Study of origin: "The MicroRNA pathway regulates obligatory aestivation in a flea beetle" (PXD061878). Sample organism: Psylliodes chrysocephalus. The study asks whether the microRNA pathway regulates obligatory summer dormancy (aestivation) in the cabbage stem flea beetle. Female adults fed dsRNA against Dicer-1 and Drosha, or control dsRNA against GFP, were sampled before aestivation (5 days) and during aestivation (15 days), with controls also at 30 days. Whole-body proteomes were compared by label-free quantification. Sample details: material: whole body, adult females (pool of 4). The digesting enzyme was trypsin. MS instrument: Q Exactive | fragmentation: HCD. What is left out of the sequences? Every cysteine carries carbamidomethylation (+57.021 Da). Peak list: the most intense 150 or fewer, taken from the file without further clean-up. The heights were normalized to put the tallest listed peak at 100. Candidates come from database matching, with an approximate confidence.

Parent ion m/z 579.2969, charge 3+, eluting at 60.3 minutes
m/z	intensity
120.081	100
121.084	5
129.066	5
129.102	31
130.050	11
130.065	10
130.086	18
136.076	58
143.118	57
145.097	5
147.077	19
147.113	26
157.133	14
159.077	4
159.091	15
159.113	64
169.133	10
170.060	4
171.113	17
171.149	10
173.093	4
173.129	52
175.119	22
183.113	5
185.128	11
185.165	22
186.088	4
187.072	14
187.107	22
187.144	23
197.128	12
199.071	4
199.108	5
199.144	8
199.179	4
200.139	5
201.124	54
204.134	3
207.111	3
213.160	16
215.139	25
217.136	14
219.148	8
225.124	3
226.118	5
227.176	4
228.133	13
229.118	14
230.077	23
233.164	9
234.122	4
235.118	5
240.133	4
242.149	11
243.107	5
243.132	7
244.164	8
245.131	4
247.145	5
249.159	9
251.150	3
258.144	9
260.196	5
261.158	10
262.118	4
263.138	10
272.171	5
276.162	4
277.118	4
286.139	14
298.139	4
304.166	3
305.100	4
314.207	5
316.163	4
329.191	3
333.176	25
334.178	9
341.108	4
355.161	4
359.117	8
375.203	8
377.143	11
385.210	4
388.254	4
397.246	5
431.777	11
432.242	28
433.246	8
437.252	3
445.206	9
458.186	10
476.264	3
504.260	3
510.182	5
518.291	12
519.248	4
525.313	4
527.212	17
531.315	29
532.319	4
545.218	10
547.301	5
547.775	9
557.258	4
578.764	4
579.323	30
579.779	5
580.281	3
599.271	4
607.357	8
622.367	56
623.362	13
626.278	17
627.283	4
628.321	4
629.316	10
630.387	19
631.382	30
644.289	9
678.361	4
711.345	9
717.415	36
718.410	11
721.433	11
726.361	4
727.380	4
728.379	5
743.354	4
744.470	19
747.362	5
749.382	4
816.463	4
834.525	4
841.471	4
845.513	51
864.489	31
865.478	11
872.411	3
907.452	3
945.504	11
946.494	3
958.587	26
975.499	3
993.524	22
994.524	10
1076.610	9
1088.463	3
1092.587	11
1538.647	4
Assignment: SVGDGEVVEFSVVVGEK
Probability correct: 99%
PTMs: none
Monoisotopic mass: 1734.8676 Da
Mass error: +0.7 ppm
Explained intensity: 34%
Backbone bonds with an ion: 11 of 16
Measured neutral mass: 1734.869 Da
Identified fragments: 120.081 is imm F, 121.084 is imm F isotope, 129.102 is y1-H2O, 130.086 is y1-NH3, 147.113 is y1, 159.113 is a2, 187.107 is b2, 226.118 is b3-H2O, 230.077 is internal GDG, 258.144 is y2-H2O, 286.139 is internal GEV, 316.163 is internal FSV-H2O, 333.176 is y3, 334.178 is internal FSV, 359.117 is internal GDGE, 385.210 is internal GEVV, 432.242 is y4, 433.246 is internal FSVV, 527.212 is b6-H2O, 531.315 is y5, 532.319 is y5 isotope, 545.218 is b6, 626.278 is b7-H2O, 627.283 is b7-H2O isotope, 630.387 is y6, 644.289 is b7, 717.415 is y7, 743.354 is b8, 864.489 is y8, 872.411 is b9, 975.499 is y9-H2O, 993.524 is y9, 994.524 is y9 isotope, 1092.587 is y10